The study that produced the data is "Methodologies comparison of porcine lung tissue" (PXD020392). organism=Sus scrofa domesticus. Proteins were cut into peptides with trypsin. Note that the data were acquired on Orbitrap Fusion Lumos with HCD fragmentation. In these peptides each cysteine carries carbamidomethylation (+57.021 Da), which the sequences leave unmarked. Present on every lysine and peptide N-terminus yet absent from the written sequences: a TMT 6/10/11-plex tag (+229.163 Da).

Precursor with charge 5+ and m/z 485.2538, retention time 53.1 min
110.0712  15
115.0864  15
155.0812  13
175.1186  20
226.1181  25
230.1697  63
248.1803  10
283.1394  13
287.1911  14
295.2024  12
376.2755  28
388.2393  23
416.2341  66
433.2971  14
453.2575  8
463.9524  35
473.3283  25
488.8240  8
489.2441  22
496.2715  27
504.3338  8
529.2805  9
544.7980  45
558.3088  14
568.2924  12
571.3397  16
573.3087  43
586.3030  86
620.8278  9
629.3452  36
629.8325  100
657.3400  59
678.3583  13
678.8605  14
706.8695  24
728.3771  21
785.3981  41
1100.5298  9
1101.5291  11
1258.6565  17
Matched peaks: 175.12 is y1 | 295.20 is y3++ | 496.27 is y7++ | 544.80 is y8++ | 573.31 is y9++ | 1258.66 is y10 | 629.83 is y10++ | 678.36 is y11++ | 706.87 is y12++ | 287.19 is b1 | 416.23 is b2 | 529.28 is b3 | 586.30 is b4 | 657.34 is b5 | 728.38 is b6 | 785.40 is b7 | 620.83 is y10-H2O++ | 568.29 is b4-H2O | 388.24 is a2 | 558.31 is a4 | 629.35 is a5 | 155.08 is int GP | 226.12 is int PQ | 283.14 is int GPQ | 230.17 is tag ion | 678.86 is y11++ isotope
Match: GEP[Oxidation]GAAGPQGPP[Oxidation]GPSGEEGKR
Assignment confidence: 90%
Modified residues: oxidation on P3 and oxidation on P12 | Monoisotopic mass: 2421.2290 Da | Mass error: +1.5 ppm | Protein match: Alpha2 chain of type I collagen (COL1A2, A0A1S7J1Y9) | Location: 361-381 | Observed mass: 2421.233 Da